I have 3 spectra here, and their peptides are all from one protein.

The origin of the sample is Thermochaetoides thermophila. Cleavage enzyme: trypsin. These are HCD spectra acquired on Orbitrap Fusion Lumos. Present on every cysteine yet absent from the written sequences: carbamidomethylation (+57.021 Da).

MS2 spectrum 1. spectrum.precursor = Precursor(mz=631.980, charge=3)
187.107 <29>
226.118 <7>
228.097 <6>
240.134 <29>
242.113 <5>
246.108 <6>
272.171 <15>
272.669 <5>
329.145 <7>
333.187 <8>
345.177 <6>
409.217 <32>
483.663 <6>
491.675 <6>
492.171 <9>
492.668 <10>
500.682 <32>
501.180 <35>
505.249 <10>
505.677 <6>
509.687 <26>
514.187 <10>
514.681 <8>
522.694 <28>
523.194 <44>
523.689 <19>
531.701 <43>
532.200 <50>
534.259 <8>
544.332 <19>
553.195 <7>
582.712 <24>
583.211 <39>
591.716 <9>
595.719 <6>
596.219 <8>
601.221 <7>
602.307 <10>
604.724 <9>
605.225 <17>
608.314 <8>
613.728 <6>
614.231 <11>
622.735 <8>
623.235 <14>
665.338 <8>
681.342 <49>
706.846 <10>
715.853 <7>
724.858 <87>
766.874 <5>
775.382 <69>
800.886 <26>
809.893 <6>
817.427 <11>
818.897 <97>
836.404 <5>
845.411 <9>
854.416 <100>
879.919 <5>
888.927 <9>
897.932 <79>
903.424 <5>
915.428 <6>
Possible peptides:
1. VSASTSTGGTLDASDRNVR: secure
Ion assignments: 187.11 -> b2; 228.10 -> int. SAS-H2O; 240.13 -> b3-H2O; 246.11 -> int. SAS; 272.67 -> y4(2+); 345.18 -> b4; 409.22 -> y7(2+); 544.33 -> y4; 602.31 -> y11(2+); 681.34 -> y13(2+); 715.85 -> y14-H2O(2+); 724.86 -> y14(2+); 766.87 -> y15-NH3(2+); 775.38 -> y15(2+); 809.89 -> y16-H2O(2+); 817.43 -> y7; 818.90 -> y16(2+); 845.41 -> y17-H2O(2+); 854.42 -> y17(2+); 888.93 -> y18-H2O(2+); 897.93 -> y18(2+); 915.43 -> y8-NH3

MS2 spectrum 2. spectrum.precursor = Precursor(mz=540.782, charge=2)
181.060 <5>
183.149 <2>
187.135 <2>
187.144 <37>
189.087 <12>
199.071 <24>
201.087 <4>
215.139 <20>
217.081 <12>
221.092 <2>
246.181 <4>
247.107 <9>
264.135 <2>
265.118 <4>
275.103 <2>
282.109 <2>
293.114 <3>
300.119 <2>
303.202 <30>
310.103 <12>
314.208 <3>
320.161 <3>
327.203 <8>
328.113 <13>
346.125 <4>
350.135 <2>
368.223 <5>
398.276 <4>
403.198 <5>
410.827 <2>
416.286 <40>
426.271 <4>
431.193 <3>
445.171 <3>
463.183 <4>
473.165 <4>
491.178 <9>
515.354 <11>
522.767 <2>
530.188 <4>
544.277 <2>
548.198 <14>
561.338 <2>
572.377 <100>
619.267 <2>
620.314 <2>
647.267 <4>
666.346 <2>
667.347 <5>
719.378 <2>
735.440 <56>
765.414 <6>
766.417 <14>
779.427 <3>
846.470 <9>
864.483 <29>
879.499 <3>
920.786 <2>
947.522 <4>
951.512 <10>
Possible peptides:
1. ESEYGVLGVK: secure
Ion assignments: 189.09 -> a2; 199.07 -> b2-H2O; 217.08 -> b2; 221.09 -> int. YG; 246.18 -> y2; 265.12 -> int. EY-CO; 275.10 -> int. EY-H2O; 293.11 -> int. EY; 303.20 -> y3; 320.16 -> int. YGV; 327.20 -> int. GVLG; 328.11 -> b3-H2O; 346.13 -> b3; 350.14 -> int. EYG; 368.22 -> y7(2+); 398.28 -> y4-H2O; 416.29 -> y4; 491.18 -> b4-H2O; 515.35 -> y5; 548.20 -> b5-H2O; 572.38 -> y6; 647.27 -> b6-H2O; 735.44 -> y7; 846.47 -> y8-H2O; 864.48 -> y8; 951.51 -> y9

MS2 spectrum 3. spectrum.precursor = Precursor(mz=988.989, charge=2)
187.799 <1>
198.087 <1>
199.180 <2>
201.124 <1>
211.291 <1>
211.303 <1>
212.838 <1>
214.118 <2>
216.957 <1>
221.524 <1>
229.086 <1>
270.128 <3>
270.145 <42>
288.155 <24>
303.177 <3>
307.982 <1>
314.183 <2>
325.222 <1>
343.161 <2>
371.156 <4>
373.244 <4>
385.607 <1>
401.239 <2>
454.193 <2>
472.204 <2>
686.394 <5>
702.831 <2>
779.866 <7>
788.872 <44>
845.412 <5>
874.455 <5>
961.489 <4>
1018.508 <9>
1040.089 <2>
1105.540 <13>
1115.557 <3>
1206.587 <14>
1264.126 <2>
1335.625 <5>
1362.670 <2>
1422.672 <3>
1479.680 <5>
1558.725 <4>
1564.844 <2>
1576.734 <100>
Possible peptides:
1. SSLIPGSETSGSGMGNLVQR: secure
Ion assignments: 201.12 -> int. SL; 270.15 -> b3-H2O; 288.16 -> b3; 303.18 -> y2; 371.16 -> int. PGSE; 373.24 -> a4; 401.24 -> b4; 472.20 -> int. PGSET; 686.39 -> y6; 702.83 -> y14-H2O(2+); 779.87 -> y16-H2O(2+); 788.87 -> y16(2+); 845.41 -> y17(2+); 874.46 -> y8; 961.49 -> y9; 1018.51 -> y10; 1105.54 -> y11; 1206.59 -> y12; 1335.63 -> y13; 1422.67 -> y14; 1479.68 -> y15; 1576.73 -> y16

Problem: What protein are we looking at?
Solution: Exocyst complex component SEC5 (CTHT_0033650, G0S5U5, Chaetomium thermophilum).

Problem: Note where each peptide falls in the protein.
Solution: SSLIPGSETSGSGMGNLVQR (61-80), ESEYGVLGVK (233-242), VSASTSTGGTLDASDRNVR (773-791).

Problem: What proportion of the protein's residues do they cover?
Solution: Residue count: 49 covered of 1027 total (5%).